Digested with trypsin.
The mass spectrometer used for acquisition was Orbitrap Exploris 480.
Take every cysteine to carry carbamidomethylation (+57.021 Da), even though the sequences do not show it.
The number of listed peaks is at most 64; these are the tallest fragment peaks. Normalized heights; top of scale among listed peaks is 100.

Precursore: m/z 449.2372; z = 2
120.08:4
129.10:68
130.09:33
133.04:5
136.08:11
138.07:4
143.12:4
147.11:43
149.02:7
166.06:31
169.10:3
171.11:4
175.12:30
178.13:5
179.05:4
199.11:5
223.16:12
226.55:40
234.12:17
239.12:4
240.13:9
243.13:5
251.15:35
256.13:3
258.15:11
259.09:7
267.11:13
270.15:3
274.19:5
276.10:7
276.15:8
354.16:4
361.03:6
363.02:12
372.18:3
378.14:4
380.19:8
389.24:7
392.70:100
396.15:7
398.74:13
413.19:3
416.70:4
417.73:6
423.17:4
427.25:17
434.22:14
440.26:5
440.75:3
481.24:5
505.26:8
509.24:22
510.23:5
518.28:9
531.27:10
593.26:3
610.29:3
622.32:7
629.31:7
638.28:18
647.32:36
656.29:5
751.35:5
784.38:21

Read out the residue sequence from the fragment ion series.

The precursor at m/z 449.2372 with charge 2+ has a neutral mass of 896.460 Da.

y ions: C-terminus first, starting mass water plus a proton (19.018):
y1 147.11: +128.09 = K
y2 276.15: +129.04 = E
y3 389.24: +113.09 = L/I
y4 518.28: +129.04 = E
y5 647.32: +129.04 = E
y6 784.38: +137.06 = H
What is left from the last y ion to MH+: 113.09 = L/I

From a start of one proton (1.007), the b ions read from the N-terminal end:
b2 251.15: +250.14 = a mass that would fit H + L/I
b3 380.19: +129.04 = E
b4 509.24: +129.05 = E
b5 622.32: +113.08 = L/I
Subtract the last b ion from the whole peptide (MH+, less water): 257.14 = a mass that would fit E + K, or R + T

Match = IHEELEK, mass (calc.) = 896.460 Da. The masses do not tell L from I, so that choice is not read from the ladders.

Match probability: 99%
Annotated peaks: 129.10 -> y1-18, 130.09 -> y1-17, 147.11 -> y1, 223.16 -> a2, 239.12 -> HE-28 internal, 243.13 -> EL internal, 251.15 -> b2, 258.15 -> y2-18, 259.09 -> EE internal, 267.11 -> HE internal, 276.15 -> y2, 372.18 -> EEL internal, 378.14 -> HEE-18 internal, 380.19 -> b3, 389.24 -> y3, 392.70 -> y6^2, 396.15 -> HEE internal, 481.24 -> a4, 509.24 -> b4, 518.28 -> y4, 622.32 -> b5, 629.31 -> y5-18, 647.32 -> y5, 784.38 -> y6